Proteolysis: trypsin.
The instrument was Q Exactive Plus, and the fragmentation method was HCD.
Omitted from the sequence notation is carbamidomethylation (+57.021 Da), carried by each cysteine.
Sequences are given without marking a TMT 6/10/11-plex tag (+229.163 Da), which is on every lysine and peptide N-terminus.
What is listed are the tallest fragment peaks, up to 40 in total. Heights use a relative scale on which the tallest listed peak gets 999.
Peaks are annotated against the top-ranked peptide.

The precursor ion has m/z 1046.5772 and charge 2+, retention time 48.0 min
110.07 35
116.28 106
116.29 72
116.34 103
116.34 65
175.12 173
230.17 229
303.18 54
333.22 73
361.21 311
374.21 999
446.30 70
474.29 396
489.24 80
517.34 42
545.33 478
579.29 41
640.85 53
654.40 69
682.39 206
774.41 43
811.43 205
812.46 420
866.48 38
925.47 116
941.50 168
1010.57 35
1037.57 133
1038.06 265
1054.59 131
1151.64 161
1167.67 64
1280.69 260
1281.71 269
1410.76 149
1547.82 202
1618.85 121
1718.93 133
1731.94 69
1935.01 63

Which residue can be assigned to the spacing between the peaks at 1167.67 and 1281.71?
The separation is 114.04, consistent with asparagine (N) at residue mass 114.04.

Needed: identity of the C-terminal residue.
R = arginine.

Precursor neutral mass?
The neutral mass is 2091.140 Da, from (m/z − 1.00728) × 2.

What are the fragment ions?
y1 +R 175.12 | y3 +GA 303.18 | y4 +A 374.21 | y5 +D 489.24 | y8 +PLL 812.46 | y9 +E 941.50 | y10 +I 1054.59 | y11 +L 1167.67 | y12 +N 1281.71 | y13 +E 1410.76 | y14 +H 1547.82 | y14^2 774.41 | y15 +A 1618.85 | y16 +L 1731.94 | y16^2 866.48 | b1 +M 361.21 | b2 +L 474.29 | b3 +A 545.33 | b4 +H 682.39 | b5 +E 811.43 | b6 +N 925.47 | b8 +LI 1151.64 | b9 +E 1280.69 | b9^2 640.85 | b13 1718.93 | a1 333.22 | a2 446.30 | a3 517.34 | a4 654.40 | precursor-H2O^2 1037.57 | precursor-NH3^2 1038.06 | immonium H 110.07 | cleaved tag 230.17

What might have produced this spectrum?
MLAHENLIEPLLDAGAR
Reliability: 0.99
Not ruled out: -

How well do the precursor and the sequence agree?
m/z (calc) = 1046.5748; error = +2.3 ppm.

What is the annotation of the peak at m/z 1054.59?
You are looking at y10 at m/z 1054.59, which corresponds to the last 10 residues (IEPLLDAGAR), charge 1+.

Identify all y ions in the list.
y1, y3, y4, y5, y8, y9, y10, y11, y12, y13, y14, y15 and y16.